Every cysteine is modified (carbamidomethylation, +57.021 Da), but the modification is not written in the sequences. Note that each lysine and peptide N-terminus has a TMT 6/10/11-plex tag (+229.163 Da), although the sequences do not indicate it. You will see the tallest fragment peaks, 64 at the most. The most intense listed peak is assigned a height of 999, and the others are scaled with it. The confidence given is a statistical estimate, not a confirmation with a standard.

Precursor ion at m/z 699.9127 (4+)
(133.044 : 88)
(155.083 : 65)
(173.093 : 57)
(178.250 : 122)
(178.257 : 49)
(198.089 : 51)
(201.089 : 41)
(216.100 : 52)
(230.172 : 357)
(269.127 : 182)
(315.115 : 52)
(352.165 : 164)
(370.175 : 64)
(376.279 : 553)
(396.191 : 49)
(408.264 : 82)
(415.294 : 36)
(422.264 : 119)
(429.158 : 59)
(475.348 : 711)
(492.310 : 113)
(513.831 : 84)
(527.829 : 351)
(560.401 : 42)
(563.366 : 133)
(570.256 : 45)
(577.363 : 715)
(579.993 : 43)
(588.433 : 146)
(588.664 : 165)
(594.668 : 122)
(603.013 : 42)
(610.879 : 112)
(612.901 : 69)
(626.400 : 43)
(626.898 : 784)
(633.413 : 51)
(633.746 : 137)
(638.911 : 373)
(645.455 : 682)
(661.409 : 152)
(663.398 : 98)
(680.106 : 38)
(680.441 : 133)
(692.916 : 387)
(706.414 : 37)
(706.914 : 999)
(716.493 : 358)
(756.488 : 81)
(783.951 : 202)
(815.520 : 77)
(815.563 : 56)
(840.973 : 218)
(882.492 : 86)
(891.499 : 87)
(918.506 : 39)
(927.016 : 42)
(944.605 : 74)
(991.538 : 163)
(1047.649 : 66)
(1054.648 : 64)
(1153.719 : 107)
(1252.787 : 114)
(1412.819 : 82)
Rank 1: GNGKPAAVVCPGNTAEVAGIVK (99%)
Modified residues: only the fixed ones
Calculated monoisotopic mass: 2795.5936 Da
Intensity explained: 73%
Bonds covered: 16 of 21
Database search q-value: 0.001
Organism: Desulfitobacterium hafniense
Observed mass: 2795.622 Da
Matched peaks: imm C(cam) (133.044) | internal PG (155.083) | internal TA (173.093) | internal NT-H2O (198.089) | internal AE (201.089) | internal NT (216.100) | cleaved tag (230.172) | internal PGN (269.127) | internal CPG (315.115) | internal PGNT (370.175) | y1 (376.279) | b4(2+) (408.264) | internal CPGN (429.158) | y2 (475.348) | b6(2+) (492.310) | b7(2+) (527.829) | internal PGNTAE (570.256) | b8(2+) (577.363) | y3 (588.433) | b9(2+) (626.898) | y4 (645.455) | b10(2+) (706.914) | y5 (716.493) | b12(2+) (783.951) | b4 (815.520) | y6 (815.563) | b13(2+) (840.973) | b14-H2O(2+) (882.492) | b14(2+) (891.499) | b15-NH3(2+) (918.506) | b15(2+) (927.016) | y7 (944.605) | b16(2+) (991.538) | b7 (1054.648) | b8 (1153.719) | b9 (1252.787) | b10 (1412.819)

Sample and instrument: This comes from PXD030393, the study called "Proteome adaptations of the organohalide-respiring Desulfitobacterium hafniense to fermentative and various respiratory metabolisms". Sample from Desulfitobacterium hafniense DCB-2. The sample: strain: DCB-2; material: cells; extract: OFF-Gel peptide fraction; fraction: 11. The digestion used trypsin. Tandem mass spectra were obtained on Orbitrap Fusion Lumos by means of HCD fragmentation.